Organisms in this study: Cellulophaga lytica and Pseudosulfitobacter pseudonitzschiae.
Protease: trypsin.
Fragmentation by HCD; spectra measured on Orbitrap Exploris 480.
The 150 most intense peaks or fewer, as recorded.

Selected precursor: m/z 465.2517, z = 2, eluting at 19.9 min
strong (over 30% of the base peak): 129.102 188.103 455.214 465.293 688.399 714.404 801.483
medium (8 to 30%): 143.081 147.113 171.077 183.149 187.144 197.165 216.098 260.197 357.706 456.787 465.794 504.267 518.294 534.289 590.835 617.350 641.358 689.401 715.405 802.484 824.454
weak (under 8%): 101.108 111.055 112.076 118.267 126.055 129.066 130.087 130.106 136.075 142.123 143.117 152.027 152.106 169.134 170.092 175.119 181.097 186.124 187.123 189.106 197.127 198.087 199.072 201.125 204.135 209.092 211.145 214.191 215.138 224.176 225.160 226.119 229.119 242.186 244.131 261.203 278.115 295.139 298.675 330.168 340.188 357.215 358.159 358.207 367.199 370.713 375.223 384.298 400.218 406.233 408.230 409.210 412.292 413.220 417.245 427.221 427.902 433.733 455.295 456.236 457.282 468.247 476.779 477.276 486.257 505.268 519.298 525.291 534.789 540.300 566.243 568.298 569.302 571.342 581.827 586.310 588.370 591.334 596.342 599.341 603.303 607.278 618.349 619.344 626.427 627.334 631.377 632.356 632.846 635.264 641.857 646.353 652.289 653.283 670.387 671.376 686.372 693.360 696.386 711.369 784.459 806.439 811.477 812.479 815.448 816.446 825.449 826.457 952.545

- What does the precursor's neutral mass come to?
  M = (m/z − 1.00728) × 2 = 928.489 Da.

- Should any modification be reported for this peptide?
  No, none.

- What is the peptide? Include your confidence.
    NTPIEDLK (confident, 99%)

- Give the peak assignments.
  147.113 (y(1)+), 260.197 (y(2)+), 375.223 (y(3)+), 504.267 (y(4)+), 617.350 (y(5)+), 714.404 (y(6)+), 357.706 (y(6)++), 815.448 (y(7)+), 408.230 (y(7)++), 216.098 (b(2)+), 129.102 (y(1)-H2O+), 130.087 (y(1)-NH3+), 357.215 (y(3)-H2O+), 486.257 (y(4)-H2O+), 599.341 (y(5)-H2O+), 696.386 (y(6)-H2O+), 198.087 (b(2)-H2O+), 199.072 (b(2)-NH3+), 295.139 (b(3)-H2O+), 409.210 (b(4)-NH3+), 652.289 (b(6)-H2O+), 653.283 (b(6)-NH3+), 188.103 (a(2)+), 340.188 (internal PIE), 358.159 (internal IED), 455.214 (internal PIED), 568.298 (internal PIEDL), 101.108 (imm K), 130.106 (y(1)-H2O+ iso1), 189.106 (a(2)+ iso1), 261.203 (y(2)+ iso1), 358.207 (y(6)++ iso1), 505.268 (y(4)+ iso1), 569.302 (internal PIEDL iso1), 618.349 (y(5)+ iso1), 715.405 (y(6)+ iso1), 816.446 (y(7)+ iso1)
Probable co-eluting peptide: KLGITLER [z=2] - 175.119 (y(1)+), 242.186 (b(2)+), 412.292 (b(4)+), 417.245 (y(3)+), 518.294 (y(4)+), 626.427 (b(6)+), 631.377 (y(5)+), 688.399 (y(6)+), 801.483 (y(7)+)